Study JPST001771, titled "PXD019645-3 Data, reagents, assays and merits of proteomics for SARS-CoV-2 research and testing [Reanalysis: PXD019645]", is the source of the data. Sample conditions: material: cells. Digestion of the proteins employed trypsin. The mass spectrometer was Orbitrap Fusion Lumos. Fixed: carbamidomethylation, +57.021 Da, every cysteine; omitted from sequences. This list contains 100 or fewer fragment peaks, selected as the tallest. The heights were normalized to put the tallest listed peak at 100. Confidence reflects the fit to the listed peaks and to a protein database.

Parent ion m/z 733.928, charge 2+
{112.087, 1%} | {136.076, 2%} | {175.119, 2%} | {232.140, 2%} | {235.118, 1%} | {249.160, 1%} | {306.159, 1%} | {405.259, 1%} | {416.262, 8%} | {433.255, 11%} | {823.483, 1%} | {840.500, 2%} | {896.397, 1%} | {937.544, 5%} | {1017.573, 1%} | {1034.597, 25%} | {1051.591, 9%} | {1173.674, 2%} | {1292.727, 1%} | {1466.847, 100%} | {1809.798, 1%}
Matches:
* LYRPPPVLDALGR: almost certain, 99%
Modified residues: none
Elemental formula: C68H111N19O17
Calculated monoisotopic mass: 1465.8405 Da
Matched intensity: 97%
Cleavages seen: 7 of 12
Observed mass: 1465.841 Da
Residues the ladder does not order: L1-R3, P6-V7, L8-D9, A10-L11
Fragment assignments: 112.087 is Imm-R-NH3, 136.076 is Imm-Y, 175.119 is y1+, 232.140 is y2+, 249.160 is a2+, 405.259 is a3+, 416.262 is y4+, 433.255 is b3+, 823.483 is b7+, 840.500 is y8+, 937.544 is y9+, 1017.573 is y10-NH3+, 1034.597 is y10+, 1051.591 is b9+, 1173.674 is y11-NH3+, 1292.727 is b12+, 1466.847 is precursor+